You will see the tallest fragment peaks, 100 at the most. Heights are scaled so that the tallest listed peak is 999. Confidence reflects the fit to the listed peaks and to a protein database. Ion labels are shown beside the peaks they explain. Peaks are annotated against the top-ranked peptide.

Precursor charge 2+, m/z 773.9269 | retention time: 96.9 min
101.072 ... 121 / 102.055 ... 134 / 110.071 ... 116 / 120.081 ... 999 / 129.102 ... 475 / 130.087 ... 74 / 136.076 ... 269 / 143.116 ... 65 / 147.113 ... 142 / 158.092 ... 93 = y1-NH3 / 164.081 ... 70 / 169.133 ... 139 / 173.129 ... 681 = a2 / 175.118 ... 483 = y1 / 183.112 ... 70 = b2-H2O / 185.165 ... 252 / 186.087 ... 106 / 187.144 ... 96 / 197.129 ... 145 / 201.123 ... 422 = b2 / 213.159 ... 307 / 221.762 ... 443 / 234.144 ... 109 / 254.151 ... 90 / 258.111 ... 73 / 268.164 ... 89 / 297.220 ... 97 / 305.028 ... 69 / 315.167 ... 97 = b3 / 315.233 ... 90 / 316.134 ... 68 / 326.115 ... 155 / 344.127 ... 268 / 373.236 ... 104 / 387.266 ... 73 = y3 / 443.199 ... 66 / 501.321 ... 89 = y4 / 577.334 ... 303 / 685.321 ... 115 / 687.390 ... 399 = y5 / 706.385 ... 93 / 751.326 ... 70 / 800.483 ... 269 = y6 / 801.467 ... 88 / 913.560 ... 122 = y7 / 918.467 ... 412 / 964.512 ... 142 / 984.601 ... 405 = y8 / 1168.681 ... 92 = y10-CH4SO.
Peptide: TVNTM[+15.9949]ALLWNVLR
Probability correct: 0.99
Modifications: oxidation on M5
Calculated monoisotopic mass: 1545.8337 Da
Error: +3.6 ppm
Organism: Homo sapiens
Observed mass: 1545.839 Da
Order not fixed by the main ion series: T1-V2, T4-M5, V11-L12

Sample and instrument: Source organism: Homo sapiens. Sample conditions: material: colon tissue; method: LC-MS/MS, Q Exactive HF. The sample was digested using trypsin. The fragmentation method was HCD.